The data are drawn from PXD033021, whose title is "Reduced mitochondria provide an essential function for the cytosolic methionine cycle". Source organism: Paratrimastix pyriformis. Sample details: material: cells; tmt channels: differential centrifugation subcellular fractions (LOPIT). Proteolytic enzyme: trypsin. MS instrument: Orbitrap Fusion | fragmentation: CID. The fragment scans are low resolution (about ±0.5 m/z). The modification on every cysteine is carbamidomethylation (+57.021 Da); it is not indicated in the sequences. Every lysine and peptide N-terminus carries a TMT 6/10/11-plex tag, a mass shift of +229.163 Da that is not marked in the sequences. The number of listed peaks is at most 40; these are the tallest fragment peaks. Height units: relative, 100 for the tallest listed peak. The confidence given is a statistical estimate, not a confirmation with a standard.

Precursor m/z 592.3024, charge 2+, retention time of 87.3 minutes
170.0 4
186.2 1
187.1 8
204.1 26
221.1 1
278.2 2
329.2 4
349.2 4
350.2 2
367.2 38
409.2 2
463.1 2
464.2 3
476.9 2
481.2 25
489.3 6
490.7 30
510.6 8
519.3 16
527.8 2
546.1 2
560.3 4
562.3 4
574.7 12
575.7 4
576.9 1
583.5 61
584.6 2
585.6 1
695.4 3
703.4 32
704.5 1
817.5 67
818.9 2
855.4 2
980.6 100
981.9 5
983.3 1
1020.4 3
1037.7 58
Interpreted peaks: y2-NH3 (187.1); y2 (204.1); b1 (329.2); y3-H2O (349.2); y3 (367.2); y4-H2O (463.1); y4-NH3 (464.2); y4 (481.2); b2 (489.3); a3 (562.3); precursor-H2O 2+ (583.5); y6 (695.4); b4 (703.4); b4 isotope (704.5); b5 (817.5); y7 (855.4); b6 (980.6); b7-NH3 (1020.4); b7 (1037.7)
Best match: VCTLNYGQ
Est. probability: 99%
Modified residues: only the fixed ones